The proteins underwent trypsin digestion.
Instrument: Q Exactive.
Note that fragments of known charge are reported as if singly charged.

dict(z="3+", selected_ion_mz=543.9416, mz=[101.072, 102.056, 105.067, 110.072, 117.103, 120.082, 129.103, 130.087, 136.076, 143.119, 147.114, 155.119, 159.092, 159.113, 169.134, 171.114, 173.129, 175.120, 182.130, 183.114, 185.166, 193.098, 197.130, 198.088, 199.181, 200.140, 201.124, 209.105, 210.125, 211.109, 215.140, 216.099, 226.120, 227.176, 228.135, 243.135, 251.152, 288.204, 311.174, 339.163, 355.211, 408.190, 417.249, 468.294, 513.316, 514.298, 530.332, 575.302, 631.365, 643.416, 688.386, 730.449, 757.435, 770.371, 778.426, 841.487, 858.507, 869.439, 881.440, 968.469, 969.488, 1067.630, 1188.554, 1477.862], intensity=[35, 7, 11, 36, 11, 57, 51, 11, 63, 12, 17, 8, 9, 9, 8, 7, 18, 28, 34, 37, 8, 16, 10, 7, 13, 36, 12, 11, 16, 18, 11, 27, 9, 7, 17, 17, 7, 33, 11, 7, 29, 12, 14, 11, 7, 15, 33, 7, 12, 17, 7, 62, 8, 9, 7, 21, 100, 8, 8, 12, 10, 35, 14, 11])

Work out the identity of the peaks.
Imm-Y 136.076
Imm-F 120.082
y1-H2O 129.103
b2-H2O 183.114
Imm-H 110.072
y2-H2O 200.140
Imm-Q 101.072
y3 355.211
a2 173.129
y1 147.114
y10 1188.554
b2 201.124
y5 631.365
y8 968.469
y1-NH3 130.087
y4 468.294
b3-H2O 311.174
y7 881.440
y6 778.426

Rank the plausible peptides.
1. ISQLGYSCFYIHAK - 99%

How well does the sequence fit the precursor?
Taking 543.9413 as the calculated m/z, the error equals +0.5 ppm.

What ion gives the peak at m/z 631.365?
The peak at m/z 631.365 is y5: the last 5 residues (YIHAK), charge 1+.